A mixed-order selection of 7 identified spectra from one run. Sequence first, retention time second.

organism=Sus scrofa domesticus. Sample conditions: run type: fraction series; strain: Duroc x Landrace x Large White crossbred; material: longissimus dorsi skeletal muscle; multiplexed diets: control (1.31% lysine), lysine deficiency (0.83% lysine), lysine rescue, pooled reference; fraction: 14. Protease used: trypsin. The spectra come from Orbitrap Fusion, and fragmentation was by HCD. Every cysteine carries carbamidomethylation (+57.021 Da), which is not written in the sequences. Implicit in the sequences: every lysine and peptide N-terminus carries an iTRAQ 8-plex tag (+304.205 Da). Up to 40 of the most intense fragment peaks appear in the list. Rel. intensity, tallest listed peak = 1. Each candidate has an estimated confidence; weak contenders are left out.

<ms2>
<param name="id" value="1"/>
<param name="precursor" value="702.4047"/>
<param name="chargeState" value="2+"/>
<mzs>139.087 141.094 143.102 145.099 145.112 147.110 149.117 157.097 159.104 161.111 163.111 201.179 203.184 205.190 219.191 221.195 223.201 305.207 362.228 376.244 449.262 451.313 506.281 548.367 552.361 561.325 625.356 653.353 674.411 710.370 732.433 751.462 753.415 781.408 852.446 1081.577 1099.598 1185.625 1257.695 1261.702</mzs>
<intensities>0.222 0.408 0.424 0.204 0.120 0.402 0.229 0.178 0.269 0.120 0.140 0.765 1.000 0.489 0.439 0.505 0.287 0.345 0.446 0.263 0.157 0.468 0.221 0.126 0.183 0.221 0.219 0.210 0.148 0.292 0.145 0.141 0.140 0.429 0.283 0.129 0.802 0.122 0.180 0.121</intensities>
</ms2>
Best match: GSGFGAATK (near certain, 99%)
Peak annotations:
451.31,y1
552.36,y2
751.46,y5
362.23,b1
449.26,b2
506.28,b3
653.35,b4
710.37,b5
781.41,b6
852.45,b7
625.36,a4
753.42,a6
305.21,cleaved tag
Recorded at 26.5 min

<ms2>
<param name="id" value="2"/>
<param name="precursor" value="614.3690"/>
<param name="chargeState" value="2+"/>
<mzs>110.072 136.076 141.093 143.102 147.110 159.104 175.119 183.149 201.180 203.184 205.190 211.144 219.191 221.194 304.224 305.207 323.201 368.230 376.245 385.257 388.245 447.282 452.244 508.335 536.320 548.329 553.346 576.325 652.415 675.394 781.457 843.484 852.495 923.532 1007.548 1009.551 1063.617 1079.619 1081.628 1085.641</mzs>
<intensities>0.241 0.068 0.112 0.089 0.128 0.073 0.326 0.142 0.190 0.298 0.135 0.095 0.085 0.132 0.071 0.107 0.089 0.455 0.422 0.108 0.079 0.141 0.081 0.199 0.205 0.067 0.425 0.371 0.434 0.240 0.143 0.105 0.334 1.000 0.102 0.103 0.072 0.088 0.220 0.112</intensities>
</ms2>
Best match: AAEVPAPIR (near certain, 99%)
Peak annotations:
175.12,y1
385.26,y3
553.35,y5
652.42,y6
781.46,y7
852.50,y8
447.28,b2
576.33,b3
675.39,b4
843.48,b6
368.23,y3-17
536.32,y5-17
548.33,a3
183.15,internal PI-28
211.14,internal PI
Recorded at 34.8 min

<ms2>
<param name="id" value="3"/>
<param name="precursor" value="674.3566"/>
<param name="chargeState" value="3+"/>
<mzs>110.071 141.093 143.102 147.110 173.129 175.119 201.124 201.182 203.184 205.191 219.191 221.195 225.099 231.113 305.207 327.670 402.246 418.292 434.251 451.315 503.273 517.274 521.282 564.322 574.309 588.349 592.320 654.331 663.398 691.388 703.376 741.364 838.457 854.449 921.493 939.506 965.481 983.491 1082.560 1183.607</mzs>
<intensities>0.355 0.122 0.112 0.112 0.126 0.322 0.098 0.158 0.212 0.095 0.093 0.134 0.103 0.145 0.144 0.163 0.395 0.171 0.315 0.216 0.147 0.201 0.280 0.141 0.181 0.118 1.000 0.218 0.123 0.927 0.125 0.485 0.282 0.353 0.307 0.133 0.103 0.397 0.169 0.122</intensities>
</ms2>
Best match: ESAVFTVELSHDNIR (near certain, 99%)
Peak annotations:
175.12,y1
402.25,y3
517.27,y4
654.33,y5
327.67,y5(2+)
741.36,y6
854.45,y7
983.49,y8
1082.56,y9
1183.61,y10
434.25,b1
521.28,b2
592.32,b3
691.39,b4
838.46,b5
939.51,b6
965.48,y8-18
503.27,b2-18
574.31,b3-18
921.49,b6-18
564.32,a3
663.40,a4
173.13,internal TV-28
201.12,internal TV
225.10,internal SH
110.07,imm H
Recorded at 50.3 min

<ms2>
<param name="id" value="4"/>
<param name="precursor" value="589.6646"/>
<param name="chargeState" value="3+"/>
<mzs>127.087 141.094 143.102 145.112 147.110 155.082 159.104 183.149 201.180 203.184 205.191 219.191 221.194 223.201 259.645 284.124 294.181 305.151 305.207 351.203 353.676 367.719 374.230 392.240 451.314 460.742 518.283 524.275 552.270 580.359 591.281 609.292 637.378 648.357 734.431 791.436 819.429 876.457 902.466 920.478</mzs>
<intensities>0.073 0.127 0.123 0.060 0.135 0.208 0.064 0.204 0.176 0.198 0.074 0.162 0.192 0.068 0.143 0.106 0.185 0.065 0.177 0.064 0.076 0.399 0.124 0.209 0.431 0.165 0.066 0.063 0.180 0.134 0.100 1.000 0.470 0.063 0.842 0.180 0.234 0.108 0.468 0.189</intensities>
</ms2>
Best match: SCGPITLPGEK (near certain, 99%)
Peak annotations:
451.31,y1
580.36,y2
637.38,y3
734.43,y4
367.72,y4(2+)
392.24,b1
552.27,b2
609.29,b3
819.43,b5
920.48,b6
591.28,b3-18
902.47,b6-18
524.28,a2
791.44,a5
127.09,internal GP-28
155.08,internal GP
284.12,internal PGE
Recorded at 43.3 min

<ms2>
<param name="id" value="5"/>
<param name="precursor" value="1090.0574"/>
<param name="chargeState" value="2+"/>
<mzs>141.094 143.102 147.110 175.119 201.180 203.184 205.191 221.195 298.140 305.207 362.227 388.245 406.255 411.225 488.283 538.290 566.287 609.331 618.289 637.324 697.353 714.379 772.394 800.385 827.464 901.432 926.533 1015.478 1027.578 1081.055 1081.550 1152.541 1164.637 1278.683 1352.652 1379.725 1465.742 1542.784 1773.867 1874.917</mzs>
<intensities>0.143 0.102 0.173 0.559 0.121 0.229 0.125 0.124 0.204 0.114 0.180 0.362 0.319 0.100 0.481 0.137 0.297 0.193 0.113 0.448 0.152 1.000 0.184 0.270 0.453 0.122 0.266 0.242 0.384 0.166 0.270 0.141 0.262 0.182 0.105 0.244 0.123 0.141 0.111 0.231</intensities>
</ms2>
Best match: TCAYTNHTVLPEALER (near certain, 99%)
Peak annotations:
175.12,y1
488.28,y4
714.38,y6
827.46,y7
926.53,y8
1027.58,y9
1164.64,y10
1278.68,y11
1379.73,y12
1542.78,y13
1773.87,y15
406.26,b1
566.29,b2
637.32,b3
800.39,b4
901.43,b5
1015.48,b6
1152.54,b7
1352.65,b9
1465.74,b10
697.35,y6-17
618.29,b8-18(2+)
538.29,a2
609.33,a3
772.39,a4
1081.06,precursor-18(2+)
1081.55,precursor-17(2+)
298.14,internal PEA
411.23,internal LPEA
Recorded at 44.0 min

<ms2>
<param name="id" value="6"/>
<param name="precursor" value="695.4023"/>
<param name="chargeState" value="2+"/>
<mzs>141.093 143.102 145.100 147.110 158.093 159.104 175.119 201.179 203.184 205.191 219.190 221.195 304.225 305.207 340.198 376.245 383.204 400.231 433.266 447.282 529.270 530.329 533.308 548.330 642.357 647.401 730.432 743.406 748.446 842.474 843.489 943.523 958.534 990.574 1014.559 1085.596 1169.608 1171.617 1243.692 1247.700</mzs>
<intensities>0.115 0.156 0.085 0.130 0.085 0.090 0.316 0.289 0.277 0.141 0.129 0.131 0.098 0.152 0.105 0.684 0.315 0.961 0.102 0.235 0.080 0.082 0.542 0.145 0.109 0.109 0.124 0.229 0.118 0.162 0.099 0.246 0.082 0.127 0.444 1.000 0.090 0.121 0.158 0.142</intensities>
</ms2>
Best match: AATVTLEPAGR (near certain, 99%)
Peak annotations:
175.12,y1
400.23,y4
529.27,y5
642.36,y6
743.41,y7
842.47,y8
943.52,y9
1014.56,y10
376.25,b1
447.28,b2
548.33,b3
647.40,b4
748.45,b5
990.57,b7
158.09,y1-17
383.20,y4-17
530.33,b3-18
730.43,b5-18
Recorded at 34.5 min

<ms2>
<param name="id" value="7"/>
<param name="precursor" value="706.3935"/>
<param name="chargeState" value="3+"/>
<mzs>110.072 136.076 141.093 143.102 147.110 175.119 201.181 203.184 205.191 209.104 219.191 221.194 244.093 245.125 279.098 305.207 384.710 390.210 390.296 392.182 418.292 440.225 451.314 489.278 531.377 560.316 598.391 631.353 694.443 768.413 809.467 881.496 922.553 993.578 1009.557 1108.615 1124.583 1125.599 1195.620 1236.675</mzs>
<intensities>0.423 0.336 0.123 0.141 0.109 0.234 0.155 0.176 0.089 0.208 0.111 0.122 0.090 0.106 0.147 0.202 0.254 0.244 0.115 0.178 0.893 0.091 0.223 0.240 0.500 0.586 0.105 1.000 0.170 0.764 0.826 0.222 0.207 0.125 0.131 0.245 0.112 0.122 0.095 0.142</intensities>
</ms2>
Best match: LLYDLADQLHAAVGASR (near certain, 99%)
Peak annotations:
175.12,y1
390.21,y4
489.28,y5
560.32,y6
631.35,y7
768.41,y8
384.71,y8(2+)
881.50,y9
1009.56,y10
1124.58,y11
1195.62,y12
418.29,b1
531.38,b2
694.44,b3
809.47,b4
922.55,b5
1108.62,b7
1236.68,b8
245.13,y2-17
209.10,internal HA
244.09,internal DQ
279.10,internal YD
392.18,internal LYD
110.07,imm H
136.08,imm Y
Recorded at 67.1 min